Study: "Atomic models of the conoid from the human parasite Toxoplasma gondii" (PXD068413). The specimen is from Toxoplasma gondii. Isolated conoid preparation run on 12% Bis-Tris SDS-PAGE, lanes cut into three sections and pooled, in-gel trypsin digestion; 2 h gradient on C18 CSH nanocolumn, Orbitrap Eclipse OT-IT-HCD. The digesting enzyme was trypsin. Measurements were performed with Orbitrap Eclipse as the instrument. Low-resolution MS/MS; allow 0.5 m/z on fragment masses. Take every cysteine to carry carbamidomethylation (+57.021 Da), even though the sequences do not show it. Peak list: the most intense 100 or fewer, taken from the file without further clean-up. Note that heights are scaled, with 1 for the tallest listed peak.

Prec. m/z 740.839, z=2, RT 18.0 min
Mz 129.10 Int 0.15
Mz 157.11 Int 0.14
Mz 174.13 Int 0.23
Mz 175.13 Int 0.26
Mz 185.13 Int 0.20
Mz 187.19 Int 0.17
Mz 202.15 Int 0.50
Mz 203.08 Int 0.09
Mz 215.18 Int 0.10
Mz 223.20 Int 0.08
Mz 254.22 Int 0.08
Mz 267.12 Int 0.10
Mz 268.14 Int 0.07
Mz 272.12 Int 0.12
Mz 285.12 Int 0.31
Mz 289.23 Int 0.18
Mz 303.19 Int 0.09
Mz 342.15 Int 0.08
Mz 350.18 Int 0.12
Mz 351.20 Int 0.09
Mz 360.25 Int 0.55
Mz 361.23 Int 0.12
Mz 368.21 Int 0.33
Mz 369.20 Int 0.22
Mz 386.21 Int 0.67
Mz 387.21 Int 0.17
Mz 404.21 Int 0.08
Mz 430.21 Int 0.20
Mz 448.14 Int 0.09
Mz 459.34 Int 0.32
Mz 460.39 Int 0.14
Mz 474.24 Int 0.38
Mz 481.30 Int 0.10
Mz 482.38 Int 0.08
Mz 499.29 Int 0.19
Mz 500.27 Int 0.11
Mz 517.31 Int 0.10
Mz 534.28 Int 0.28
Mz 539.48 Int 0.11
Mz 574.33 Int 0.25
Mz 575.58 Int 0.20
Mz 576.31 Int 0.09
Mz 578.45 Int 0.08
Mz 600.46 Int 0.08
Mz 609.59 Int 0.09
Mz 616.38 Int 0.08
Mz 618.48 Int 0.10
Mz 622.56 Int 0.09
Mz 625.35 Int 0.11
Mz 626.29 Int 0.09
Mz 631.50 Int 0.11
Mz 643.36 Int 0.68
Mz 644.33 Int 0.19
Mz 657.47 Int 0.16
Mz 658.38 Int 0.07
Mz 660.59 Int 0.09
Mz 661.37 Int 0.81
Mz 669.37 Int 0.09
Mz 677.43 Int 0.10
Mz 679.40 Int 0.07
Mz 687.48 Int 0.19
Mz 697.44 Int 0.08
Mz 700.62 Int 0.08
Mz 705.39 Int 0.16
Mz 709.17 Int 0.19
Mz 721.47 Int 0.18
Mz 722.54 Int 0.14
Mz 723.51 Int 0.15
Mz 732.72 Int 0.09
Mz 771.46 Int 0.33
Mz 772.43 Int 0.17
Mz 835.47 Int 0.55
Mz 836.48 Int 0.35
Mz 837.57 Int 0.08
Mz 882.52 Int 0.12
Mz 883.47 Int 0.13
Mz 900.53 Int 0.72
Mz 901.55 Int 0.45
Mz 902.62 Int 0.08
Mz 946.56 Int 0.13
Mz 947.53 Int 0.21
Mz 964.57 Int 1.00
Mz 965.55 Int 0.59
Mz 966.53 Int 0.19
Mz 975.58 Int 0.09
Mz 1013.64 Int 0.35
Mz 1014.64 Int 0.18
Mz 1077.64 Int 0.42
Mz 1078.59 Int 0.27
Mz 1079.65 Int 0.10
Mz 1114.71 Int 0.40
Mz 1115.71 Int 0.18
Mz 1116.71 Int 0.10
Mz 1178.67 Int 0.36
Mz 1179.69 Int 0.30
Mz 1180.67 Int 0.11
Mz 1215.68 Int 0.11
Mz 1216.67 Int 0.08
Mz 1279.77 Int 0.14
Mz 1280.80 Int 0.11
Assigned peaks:
ion	m/z
y1+ +R	175.13
y2+ +N	289.23
y3+ +A	360.25
y4+ +V	459.34
y5+ +D	574.33
y6+ +M[Oxidation]	721.47
y7+ +N	835.47
y8+ +E	964.57
y9+ +I	1077.64
y9++	539.48
y10+ +T	1178.67
y11+ +T	1279.77
b2+ +NS	202.15
b3+ +T	303.19
b4+ +T	404.21
b5+ +I	517.31
b2-NH3+	185.13
b3-H2O+	285.12
b4-H2O+	386.21
b5-H2O+	499.29
a2+	174.13
y7+ M+1	836.48
y8+ M+1	965.55
y9+ M+1	1078.59
y10+ M+1	1179.69
y11+ M+1	1280.80
Putative IDs:
* NSTTIENM[Oxidation]DVANR (confidence 99%)
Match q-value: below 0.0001; Species: Toxoplasma gondii; Observed mass: 1479.663 Da; Order taken from the database: N1-S2